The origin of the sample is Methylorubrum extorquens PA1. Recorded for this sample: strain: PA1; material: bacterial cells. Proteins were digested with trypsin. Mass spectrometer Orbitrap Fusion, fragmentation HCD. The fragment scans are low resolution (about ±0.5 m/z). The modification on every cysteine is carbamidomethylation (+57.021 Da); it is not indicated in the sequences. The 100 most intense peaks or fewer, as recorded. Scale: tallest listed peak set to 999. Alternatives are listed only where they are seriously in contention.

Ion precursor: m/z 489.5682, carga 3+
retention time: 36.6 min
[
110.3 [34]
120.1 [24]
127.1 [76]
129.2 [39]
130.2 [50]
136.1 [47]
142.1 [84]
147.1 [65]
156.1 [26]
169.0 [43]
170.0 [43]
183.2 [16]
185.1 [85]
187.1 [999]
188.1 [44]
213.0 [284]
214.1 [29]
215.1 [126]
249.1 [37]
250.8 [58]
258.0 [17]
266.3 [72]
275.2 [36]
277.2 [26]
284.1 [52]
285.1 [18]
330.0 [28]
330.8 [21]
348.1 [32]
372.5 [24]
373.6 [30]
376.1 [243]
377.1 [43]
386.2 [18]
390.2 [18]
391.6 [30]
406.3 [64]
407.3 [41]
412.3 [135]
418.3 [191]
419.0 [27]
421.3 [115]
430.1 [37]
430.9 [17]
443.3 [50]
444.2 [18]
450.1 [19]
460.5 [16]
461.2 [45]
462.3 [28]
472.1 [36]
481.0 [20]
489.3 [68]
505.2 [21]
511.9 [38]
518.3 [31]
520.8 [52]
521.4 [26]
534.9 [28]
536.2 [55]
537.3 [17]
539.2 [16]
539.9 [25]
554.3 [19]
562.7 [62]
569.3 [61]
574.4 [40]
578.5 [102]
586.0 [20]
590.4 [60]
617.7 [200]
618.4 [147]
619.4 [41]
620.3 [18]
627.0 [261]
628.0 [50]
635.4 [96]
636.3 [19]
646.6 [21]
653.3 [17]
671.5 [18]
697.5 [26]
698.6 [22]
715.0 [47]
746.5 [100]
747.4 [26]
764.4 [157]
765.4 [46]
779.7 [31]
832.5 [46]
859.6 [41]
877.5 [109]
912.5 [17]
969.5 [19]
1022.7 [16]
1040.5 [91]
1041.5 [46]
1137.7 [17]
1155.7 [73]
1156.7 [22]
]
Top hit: DVPDYIEVDHHK
Match probability: 0.99
Runners-up: none
Modifications: none | Theoretical neutral mass: 1465.6838 Da | Cleavages seen: 9 of 11 | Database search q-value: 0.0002 | Species: Methylorubrum extorquens | Observed mass: 1465.683 Da
Ion assignments: 147.1: y1, 421.3: y3, 536.2: y4, 635.4: y5, 764.4: y6, 877.5: y7, 1040.5: y8, 520.8: y8^2, 1155.7: y9, 578.5: y9^2, 627.0: y10^2, 418.3: y10^3, 215.1: b2, 590.4: b5, 832.5: b7, 518.3: y4-18, 187.1: a2, 136.1: Imm-Y, 537.3: y4 13C, 636.3: y5 13C, 765.4: y6 13C, 1041.5: y8 13C, 1156.7: y9 13C